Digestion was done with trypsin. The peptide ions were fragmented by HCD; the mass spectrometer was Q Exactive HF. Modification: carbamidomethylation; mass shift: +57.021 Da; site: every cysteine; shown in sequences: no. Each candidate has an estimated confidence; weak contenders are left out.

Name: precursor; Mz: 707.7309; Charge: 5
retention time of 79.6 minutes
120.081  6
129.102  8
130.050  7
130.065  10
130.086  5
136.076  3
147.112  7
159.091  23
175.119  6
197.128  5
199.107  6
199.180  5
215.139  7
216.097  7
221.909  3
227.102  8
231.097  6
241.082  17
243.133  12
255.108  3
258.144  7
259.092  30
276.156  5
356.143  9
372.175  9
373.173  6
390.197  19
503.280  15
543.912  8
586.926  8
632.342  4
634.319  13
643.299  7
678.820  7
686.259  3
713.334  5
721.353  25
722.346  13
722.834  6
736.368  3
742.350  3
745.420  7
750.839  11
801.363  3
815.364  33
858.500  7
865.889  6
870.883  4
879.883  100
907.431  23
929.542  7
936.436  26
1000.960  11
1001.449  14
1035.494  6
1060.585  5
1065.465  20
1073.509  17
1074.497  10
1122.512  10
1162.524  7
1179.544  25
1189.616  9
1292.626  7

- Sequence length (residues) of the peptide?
  The peptide has 31 residues.

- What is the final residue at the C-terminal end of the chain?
  K, lysine.

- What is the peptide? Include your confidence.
  HRDEVVAEHPDASGEEIEELLGSQWSMLNEK
Certainty: very high
Could also be: none in contention

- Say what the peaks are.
  * 879.883 = b(16)++
* 815.364 = b(15)++
* 259.092 = internal-EE
* 721.353 = y(6)
* 1179.544 = y(10)
* 907.431 = y(7)
* 159.091 = W immonium
* 1065.465 = b(19)++
* 390.197 = y(3)
* 1073.509 = b(9)
* 241.082 = internal-EE-H2O
* 503.280 = y(4)
* 634.319 = y(5)
* 243.133 = internal-EI
* 750.839 = b(14)++
* 1122.512 = y(9)
* 372.175 = internal-EEI
* 586.926 = b(16)+++
* 543.912 = b(15)+++
* 129.102 = y(1)-H2O
* 258.144 = y(2)-H2O
* 215.139 = internal-EI-CO
* 678.820 = b(12)++
* 147.112 = y(1)
* 1292.626 = y(11)
* 643.299 = b(11)++
* 216.097 = internal-SQ
* 1162.524 = y(10)-NH3
* 1035.494 = y(8)
* 373.173 = y(3)-NH3
* 231.097 = internal-EE-CO
* 276.156 = y(2)
* 130.086 = y(1)-NH3
* 713.334 = b(13)-H2O++
* 870.883 = b(16)-H2O++
* 736.368 = b(6)

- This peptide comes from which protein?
  Histone-lysine N-methyltransferase NSD2 (Nsd2, Q8BVE8), residues 467 to 497.

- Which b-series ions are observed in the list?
  b6, b9, b11, b12, b14, b15, b16 and b19.

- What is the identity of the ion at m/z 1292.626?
  It is y(11) at m/z 1292.626: the last 11 residues (LGSQWSMLNEK), charge 1+.

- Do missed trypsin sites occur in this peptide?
  missed=1; after R2.